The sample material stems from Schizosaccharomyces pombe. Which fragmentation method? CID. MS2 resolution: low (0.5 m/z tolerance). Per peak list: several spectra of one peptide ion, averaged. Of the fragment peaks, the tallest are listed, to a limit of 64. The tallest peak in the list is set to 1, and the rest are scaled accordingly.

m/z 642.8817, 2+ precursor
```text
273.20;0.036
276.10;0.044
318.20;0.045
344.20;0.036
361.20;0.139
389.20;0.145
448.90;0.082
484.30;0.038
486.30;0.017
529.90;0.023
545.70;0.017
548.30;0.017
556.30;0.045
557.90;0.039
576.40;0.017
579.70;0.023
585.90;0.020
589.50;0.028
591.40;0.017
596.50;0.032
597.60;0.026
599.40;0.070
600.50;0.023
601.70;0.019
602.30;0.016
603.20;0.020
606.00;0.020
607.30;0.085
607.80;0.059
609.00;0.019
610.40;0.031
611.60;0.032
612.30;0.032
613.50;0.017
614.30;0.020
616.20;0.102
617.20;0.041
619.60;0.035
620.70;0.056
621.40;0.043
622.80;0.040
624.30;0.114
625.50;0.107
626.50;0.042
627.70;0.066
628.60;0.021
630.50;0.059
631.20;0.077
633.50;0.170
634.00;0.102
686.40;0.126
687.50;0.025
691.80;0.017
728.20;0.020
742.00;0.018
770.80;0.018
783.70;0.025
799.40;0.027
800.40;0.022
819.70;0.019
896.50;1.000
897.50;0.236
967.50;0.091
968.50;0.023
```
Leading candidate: LGFAPLPSIIEK
Est. probability: 99%
Elemental formula: C62H101N13O16; Theoretical neutral mass: 1283.7489 Da; Intensity explained: 54%; Species: Schizosaccharomyces pombe; Order not fixed by the main ion series: L1-G2, P7-I10, E11-K12
Identified fragments:
  276.10 y2
  318.20 b3
  361.20 a4
  389.20 b4 or y3
  448.90 y8++
  557.90 y10++
  599.40 b6
  600.50 b6 isotope
  634.00 p-H2O++
  686.40 y6
  687.50 y6 isotope
  799.40 y7
  896.50 y8
  897.50 y8 isotope
  967.50 y9
  968.50 y9 isotope